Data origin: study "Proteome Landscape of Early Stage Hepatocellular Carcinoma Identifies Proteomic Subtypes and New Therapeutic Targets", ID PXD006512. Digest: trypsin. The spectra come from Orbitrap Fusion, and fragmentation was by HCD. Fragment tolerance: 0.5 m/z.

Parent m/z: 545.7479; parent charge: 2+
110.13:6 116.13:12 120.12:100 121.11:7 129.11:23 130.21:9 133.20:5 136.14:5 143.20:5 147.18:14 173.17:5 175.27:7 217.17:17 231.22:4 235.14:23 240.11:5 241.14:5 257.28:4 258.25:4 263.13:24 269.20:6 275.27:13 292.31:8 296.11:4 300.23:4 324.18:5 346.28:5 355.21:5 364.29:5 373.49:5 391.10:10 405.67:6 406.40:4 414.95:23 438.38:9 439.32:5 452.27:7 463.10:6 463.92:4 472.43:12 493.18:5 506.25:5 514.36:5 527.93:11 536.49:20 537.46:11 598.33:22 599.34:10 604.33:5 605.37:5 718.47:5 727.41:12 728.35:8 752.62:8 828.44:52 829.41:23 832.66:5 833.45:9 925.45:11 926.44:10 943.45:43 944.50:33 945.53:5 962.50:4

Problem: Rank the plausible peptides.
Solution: FDTEC[Carbamidomethyl]YKK
Estimated confidence: confident, 99%
Alternatives: none close

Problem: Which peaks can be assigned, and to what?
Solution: {"129.11": "y1-H2O", "136.14": "Y immonium", "147.18": "y1", "235.14": "a2", "257.28": "y2-H2O", "258.25": "y2-NH3", "263.13": "b2", "275.27": "y2", "346.28": "b3-H2O", "414.95": "y6++", "438.38": "y3", "472.43": "y7++", "493.18": "b4", "598.33": "y4", "599.34": "y4 13C", "727.41": "y5", "828.44": "y6", "829.41": "y6 13C", "925.45": "y7-H2O", "943.45": "y7"}

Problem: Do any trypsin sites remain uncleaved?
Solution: Yes, 1; the enzyme did not cut after K7.